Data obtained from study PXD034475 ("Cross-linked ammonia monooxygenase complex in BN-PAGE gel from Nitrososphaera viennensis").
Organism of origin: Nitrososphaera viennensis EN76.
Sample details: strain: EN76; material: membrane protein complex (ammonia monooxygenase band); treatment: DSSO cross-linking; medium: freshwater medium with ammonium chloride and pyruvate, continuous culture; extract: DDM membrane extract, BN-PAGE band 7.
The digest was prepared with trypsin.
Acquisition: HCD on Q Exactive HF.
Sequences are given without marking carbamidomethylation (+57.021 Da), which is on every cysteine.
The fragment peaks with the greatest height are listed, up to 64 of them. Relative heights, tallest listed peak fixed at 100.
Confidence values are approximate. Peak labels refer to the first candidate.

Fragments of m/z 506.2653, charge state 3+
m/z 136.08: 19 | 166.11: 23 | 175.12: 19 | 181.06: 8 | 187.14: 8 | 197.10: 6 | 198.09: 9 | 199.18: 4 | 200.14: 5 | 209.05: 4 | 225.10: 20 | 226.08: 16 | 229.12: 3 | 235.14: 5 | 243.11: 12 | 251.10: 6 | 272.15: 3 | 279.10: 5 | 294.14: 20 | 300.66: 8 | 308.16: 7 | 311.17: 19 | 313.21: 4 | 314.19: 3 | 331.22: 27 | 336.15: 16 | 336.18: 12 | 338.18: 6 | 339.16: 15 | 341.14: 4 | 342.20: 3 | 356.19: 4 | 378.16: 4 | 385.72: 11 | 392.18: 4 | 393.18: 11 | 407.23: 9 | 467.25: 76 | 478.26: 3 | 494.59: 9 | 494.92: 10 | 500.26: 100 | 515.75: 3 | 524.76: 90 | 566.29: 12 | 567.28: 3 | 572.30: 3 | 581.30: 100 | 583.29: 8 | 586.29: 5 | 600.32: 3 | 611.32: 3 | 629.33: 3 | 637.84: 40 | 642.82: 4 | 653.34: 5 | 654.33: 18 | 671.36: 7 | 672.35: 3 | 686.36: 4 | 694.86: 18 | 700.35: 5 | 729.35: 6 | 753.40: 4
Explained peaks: 175.12: y1+, 331.22: y2+, 166.11: y2++, 272.15: y4++, 600.32: y5+, 300.66: y5++, 671.36: y6+, 336.18: y6++, 385.72: y7++, 467.25: y8++, 524.76: y9++, 581.30: y10++, 637.84: y11++, 694.86: y12++, 243.11: b2+, 356.19: b3+, 313.21: y2-H2O+, 314.19: y2-NH3+, 583.29: y5-NH3+, 653.34: y6-H2O+, 654.33: y6-NH3+, 753.40: y7-NH3+, 515.75: y9-H2O++, 572.30: y10-H2O++, 629.33: y11-NH3++, 686.36: y12-NH3++, 225.10: b2-H2O+, 226.08: b2-NH3+, 338.18: b3-H2O+, 339.16: b3-NH3+, 566.29: b5-H2O+, 729.35: b6-H2O+, 500.26: prec-H2O+++, 229.12: internal-LD, 251.10: internal-DY-CO, 279.10: internal-DY, 341.14: internal-AGPD, 342.20: internal-ILD, 378.16: internal-DYV, 392.18: internal-LDY, 136.08: immonium Y
Top candidate: QNILDYVAGPDRR
Confidence: very high, 99%
Formula: C65H105N21O21
Mass error: -3.5 ppm
Matched intensity: 81%
Cleavages seen: 11 of 12
Taxon: Nitrososphaera viennensis
Observed mass: 1515.774 Da
Stretches of unproven order: P10-D11